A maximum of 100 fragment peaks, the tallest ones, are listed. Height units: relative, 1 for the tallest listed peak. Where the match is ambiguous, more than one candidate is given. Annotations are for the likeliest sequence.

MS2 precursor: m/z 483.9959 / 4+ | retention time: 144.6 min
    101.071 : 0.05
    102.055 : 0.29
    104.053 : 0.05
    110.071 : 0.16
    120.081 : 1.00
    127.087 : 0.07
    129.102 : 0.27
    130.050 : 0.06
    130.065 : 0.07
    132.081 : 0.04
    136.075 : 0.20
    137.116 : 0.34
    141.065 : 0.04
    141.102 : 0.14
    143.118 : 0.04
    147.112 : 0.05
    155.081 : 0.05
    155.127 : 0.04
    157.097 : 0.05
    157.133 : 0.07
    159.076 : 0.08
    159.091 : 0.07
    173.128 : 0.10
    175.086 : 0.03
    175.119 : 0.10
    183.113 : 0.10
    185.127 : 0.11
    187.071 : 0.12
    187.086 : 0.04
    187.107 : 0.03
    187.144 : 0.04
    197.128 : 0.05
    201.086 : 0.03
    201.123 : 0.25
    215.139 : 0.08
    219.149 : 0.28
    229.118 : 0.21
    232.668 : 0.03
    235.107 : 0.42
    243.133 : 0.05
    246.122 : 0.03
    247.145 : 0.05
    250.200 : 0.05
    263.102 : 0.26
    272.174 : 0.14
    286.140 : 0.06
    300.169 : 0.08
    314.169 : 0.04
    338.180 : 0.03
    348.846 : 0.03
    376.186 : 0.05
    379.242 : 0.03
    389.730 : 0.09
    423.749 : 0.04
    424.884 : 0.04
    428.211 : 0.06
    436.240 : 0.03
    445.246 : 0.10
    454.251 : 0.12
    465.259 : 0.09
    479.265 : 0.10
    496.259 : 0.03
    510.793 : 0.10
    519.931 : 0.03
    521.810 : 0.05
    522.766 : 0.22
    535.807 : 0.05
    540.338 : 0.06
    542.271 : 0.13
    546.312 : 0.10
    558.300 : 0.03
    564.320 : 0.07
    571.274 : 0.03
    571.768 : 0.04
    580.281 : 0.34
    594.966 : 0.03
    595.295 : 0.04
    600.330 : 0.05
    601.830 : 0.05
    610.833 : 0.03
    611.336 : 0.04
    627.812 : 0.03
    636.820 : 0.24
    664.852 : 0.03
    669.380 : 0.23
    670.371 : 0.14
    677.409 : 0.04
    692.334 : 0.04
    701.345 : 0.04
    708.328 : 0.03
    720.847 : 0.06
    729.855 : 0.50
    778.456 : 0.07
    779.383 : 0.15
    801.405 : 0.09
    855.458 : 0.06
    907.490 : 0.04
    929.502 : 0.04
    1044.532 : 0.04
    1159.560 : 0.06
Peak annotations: y1 +R at 175.119 | y2 +Y at 338.180 | y4 +GF at 542.271 | y5 +K at 670.371 | y6 +M at 801.405 | y7 +K at 929.502 | y7++ at 465.259 | y8 +D at 1044.532 | y8++ at 522.766 | y8+++ at 348.846 | y9 +N(+0.98) at 1159.560 | y9++ at 580.281 | y10++ +L at 636.820 | y10+++ at 424.884 | y11++ +E at 701.345 | y12++ +G at 729.855 | y13++ +V at 779.383 | y13+++ at 519.931 | b2 +ID at 229.118 | b3 +F at 376.186 | y9-H2O++ at 571.274 | y9-NH3++ at 571.768 | y10-H2O++ at 627.812 | y11-H2O++ at 692.334 | y12-H2O++ at 720.847 | a2 at 201.123 | VG-CO internal at 129.102 | VG internal at 157.097 | GE-CO internal at 159.076 | GE internal at 187.071 | EL-CO internal at 215.139 | FV-CO internal at 219.149 | DF-CO internal at 235.107 | EL internal at 243.133 | FV internal at 247.145 | DF internal at 263.102 | VGE internal at 286.140 | immonium E at 102.055 | immonium M at 104.053 | immonium F at 120.081 | immonium Y at 136.075
Call: IDFVGELN(+0.98)DKMKGFYR
How sure: 99%
Mods: deamidation on N8 | Error: +4.8 ppm | Backbone bonds with an ion: 13 of 15 | Observed mass: 1931.954 Da | Order not shown by the fragments: I1-D2, G13-F14

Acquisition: In terms of species, the sample is from Homo sapiens. Experimental condition: material: prostate tissue (FFPE radical prostatectomy); extract: whole cell protein extract, SAX fractionated; method: Super-SILAC spike-in reference, Q Exactive. Enzyme: trypsin. How were the ions fragmented? By HCD.